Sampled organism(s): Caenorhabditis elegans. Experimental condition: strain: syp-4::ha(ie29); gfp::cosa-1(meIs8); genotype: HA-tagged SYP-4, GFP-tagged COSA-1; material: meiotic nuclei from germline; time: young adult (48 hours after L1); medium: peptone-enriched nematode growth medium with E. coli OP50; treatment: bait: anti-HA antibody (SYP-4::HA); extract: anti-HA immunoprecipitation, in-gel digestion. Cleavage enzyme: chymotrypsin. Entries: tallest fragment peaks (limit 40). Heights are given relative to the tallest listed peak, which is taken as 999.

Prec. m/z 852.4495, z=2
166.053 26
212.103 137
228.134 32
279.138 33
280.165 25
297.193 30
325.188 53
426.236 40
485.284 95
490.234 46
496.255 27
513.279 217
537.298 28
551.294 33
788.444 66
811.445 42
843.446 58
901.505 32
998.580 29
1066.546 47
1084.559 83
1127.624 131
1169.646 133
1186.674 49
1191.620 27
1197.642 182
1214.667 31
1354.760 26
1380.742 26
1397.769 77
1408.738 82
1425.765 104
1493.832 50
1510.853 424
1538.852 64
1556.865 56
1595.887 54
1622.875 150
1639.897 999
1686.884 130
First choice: RLNEPRYATLPNIM[Oxidation]
Est. probability: 90%
Modifications: oxidation on M14
Elemental formula: C74H122N22O22S
Intensity explained: 47%
Bond coverage: 5 of 13
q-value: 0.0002
From protein: Electron transfer flavoprotein subunit beta (etfb-1, Q9TXI4)
Position in protein: 184-197
Measured neutral mass: 1702.884 Da
Ion assignments:
166.053  y1
279.138  y2
490.234  y4
1191.620  y10
513.279  b4
551.294  b9++
1214.667  b10
1425.765  b12
1538.852  b13
426.236  y4-CH4SO
1127.624  y10-CH4SO
496.255  b4-NH3
1084.559  b9-NH3
1197.642  b10-NH3
1408.738  b12-NH3
485.284  a4
1186.674  a10
1397.769  a12
1510.853  a13
843.446  parent-H2O++
325.188  int(LPN)